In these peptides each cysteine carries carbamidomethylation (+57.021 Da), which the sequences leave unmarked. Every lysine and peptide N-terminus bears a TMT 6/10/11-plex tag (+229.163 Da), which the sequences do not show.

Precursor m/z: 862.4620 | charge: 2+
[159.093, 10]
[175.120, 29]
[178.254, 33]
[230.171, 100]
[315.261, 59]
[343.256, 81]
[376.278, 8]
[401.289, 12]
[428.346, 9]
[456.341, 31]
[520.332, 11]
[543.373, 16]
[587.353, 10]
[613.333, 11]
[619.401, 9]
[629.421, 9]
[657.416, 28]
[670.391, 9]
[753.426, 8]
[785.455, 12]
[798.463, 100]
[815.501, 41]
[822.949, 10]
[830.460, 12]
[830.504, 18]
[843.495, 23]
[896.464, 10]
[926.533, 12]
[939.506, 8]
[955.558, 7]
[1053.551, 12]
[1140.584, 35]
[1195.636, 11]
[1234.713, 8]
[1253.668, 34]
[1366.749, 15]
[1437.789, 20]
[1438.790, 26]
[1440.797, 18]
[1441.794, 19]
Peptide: LISNWM(+15.99)M(+15.99)GELLR
Match confidence: 99%
PTMs: oxidation on M6 and oxidation on M7
Monoisotopic mass: 1722.9000 Da
Precursor mass error: +5.5 ppm
Explained intensity: 53%
Cleavages seen: 8 of 11
Order not shown by the fragments: G8-E9
Fragment ions:
m/z 175.120: y1
m/z 401.289: y3
m/z 587.353: y5
m/z 343.256: b1
m/z 456.341: b2
m/z 543.373: b3
m/z 657.416: b4
m/z 843.495: b5
m/z 670.391: y6-64
m/z 926.533: b6-64
m/z 315.261: a1
m/z 428.346: a2
m/z 629.421: a4
m/z 815.501: a5
m/z 830.460: parent-64(2+)
m/z 159.093: Imm-W
m/z 230.171: intact tag

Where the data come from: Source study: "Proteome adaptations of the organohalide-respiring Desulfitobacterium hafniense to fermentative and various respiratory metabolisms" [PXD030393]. Sample from Desulfitobacterium hafniense DCB-2. The sample: strain: DCB-2; material: cells; extract: OFF-Gel peptide fraction; fraction: 07. Digestion enzyme: trypsin. Instrument = Orbitrap Fusion Lumos; fragmentation = HCD.